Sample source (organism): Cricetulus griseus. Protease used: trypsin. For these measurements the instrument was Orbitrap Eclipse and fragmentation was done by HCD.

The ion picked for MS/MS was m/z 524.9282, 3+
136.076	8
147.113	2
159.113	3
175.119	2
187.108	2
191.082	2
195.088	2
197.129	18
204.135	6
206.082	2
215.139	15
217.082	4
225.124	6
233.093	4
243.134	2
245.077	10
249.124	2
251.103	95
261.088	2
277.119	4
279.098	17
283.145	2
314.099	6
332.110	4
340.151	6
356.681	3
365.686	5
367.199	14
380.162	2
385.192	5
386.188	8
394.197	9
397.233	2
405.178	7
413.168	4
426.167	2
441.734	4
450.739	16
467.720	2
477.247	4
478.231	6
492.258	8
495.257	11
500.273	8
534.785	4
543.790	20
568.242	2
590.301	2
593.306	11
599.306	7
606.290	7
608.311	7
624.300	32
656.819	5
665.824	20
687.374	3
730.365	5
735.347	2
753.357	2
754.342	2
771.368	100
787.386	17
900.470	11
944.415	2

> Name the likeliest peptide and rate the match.
EIDESVLGHTGPYR [firm]

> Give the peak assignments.
175.119: y1; 492.258: y4; 593.306: y5; 730.365: y6; 365.686: y6++; 787.386: y7; 394.197: y7++; 900.470: y8; 450.739: y8++; 500.273: y9++; 543.790: y10++; 608.311: y11++; 665.824: y12++; 243.134: b2; 356.681: y6-H2O++; 385.192: y7-H2O++; 441.734: y8-H2O++; 534.785: y10-H2O++; 599.306: y11-H2O++; 656.819: y12-H2O++; 225.124: b2-H2O; 340.151: b3-H2O; 215.139: a2; 314.099: internal-DES-H2O; 332.110: internal-DES; 136.076: imm Y
Likely co-fragmented peptide: DYFEQYGK/2 at m/z 525.23, with 147.113: y1; 204.135: y2; 279.098: b2; 367.199: y3; 426.167: b3; 495.257: y4; 624.300: y5; 771.368: y6